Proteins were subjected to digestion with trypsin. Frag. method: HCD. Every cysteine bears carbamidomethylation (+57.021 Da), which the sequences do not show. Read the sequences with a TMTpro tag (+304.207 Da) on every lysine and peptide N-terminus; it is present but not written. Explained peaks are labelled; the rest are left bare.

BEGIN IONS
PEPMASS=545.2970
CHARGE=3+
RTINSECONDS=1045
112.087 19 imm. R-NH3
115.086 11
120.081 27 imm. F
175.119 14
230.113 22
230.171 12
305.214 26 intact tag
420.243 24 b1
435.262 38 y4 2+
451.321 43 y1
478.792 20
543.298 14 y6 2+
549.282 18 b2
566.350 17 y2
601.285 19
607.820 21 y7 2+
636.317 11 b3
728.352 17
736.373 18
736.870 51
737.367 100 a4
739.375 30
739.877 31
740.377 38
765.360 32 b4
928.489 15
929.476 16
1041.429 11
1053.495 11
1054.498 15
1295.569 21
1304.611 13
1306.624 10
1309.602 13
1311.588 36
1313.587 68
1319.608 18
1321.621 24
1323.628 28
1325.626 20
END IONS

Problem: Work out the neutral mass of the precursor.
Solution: From (m/z − 1.00728) × 3 we get 1632.869 Da.

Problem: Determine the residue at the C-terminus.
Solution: That is lysine (K).

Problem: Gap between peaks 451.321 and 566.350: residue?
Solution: A difference of 115.029 is observed; it matches aspartate (D), residue mass 115.027.

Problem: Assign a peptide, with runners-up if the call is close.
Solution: DESEFRDK
Estimated confidence: very high, 99%